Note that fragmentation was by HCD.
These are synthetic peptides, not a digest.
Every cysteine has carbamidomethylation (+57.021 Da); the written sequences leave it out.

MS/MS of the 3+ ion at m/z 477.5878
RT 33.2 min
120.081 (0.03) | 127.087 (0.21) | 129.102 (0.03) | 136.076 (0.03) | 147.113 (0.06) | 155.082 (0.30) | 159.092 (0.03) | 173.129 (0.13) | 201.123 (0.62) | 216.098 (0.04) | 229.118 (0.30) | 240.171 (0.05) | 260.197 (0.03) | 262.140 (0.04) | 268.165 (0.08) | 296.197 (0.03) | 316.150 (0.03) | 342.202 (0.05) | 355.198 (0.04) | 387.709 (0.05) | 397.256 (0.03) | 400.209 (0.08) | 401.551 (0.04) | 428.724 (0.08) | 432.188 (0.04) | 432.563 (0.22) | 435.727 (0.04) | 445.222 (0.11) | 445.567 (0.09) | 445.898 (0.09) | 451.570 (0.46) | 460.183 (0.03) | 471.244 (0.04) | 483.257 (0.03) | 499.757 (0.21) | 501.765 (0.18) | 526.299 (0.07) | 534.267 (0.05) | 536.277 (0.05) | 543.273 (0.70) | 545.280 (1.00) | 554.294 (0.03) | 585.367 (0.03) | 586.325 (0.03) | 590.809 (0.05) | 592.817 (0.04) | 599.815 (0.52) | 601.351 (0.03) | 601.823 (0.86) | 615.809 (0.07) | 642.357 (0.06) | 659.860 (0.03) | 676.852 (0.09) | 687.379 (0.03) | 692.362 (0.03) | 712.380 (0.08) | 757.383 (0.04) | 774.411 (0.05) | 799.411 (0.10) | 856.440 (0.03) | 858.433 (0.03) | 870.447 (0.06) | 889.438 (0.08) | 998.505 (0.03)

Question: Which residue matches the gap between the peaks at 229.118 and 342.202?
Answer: Peak-to-peak difference 113.084; matches leucine or isoleucine (L/I), residue mass 113.084.

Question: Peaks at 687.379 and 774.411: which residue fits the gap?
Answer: Spacing 87.032 -> serine (S), residue mass 87.032.

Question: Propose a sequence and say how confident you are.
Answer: DLISLDSSPAKER
How sure: 0.99

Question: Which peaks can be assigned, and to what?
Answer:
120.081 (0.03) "?" | 127.087 (0.21) "?" | 129.102 (0.03) "?" | 136.076 (0.03) "?" | 147.113 (0.06) "?" | 155.082 (0.30) "?" | 159.092 (0.03) "?" | 173.129 (0.13) "?" | 201.123 (0.62) "a2" | 216.098 (0.04) "?" | 229.118 (0.30) "b2" | 240.171 (0.05) "?" | 260.197 (0.03) "?" | 262.140 (0.04) "?" | 268.165 (0.08) "?" | 296.197 (0.03) "?" | 316.150 (0.03) "internal SLD" | 342.202 (0.05) "b3" | 355.198 (0.04) "?" | 387.709 (0.05) "y7++" | 397.256 (0.03) "?" | 400.209 (0.08) "?" | 401.551 (0.04) "y11+++" | 428.724 (0.08) "?" | 432.188 (0.04) "?" | 432.563 (0.22) "?" | 435.727 (0.04) "?" | 445.222 (0.11) "y8++" | 445.567 (0.09) "?" | 445.898 (0.09) "?" | 451.570 (0.46) "?" | 460.183 (0.03) "?" | 471.244 (0.04) "?" | 483.257 (0.03) "?" | 499.757 (0.21) "?" | 501.765 (0.18) "y9++" | 526.299 (0.07) "?" | 534.267 (0.05) "?" | 536.277 (0.05) "y10-H2O++" | 543.273 (0.70) "?" | 545.280 (1.00) "y10++" | 554.294 (0.03) "?" | 585.367 (0.03) "?" | 586.325 (0.03) "?" | 590.809 (0.05) "?" | 592.817 (0.04) "y11-H2O++" | 599.815 (0.52) "?" | 601.351 (0.03) "?" | 601.823 (0.86) "y11++" | 615.809 (0.07) "?" | 642.357 (0.06) "?" | 659.860 (0.03) "?" | 676.852 (0.09) "?" | 687.379 (0.03) "y6" | 692.362 (0.03) "?" | 712.380 (0.08) "?" | 757.383 (0.04) "y7-NH3" | 774.411 (0.05) "y7" | 799.411 (0.10) "?" | 856.440 (0.03) "?" | 858.433 (0.03) "?" | 870.447 (0.06) "?" | 889.438 (0.08) "y8" | 998.505 (0.03) "?"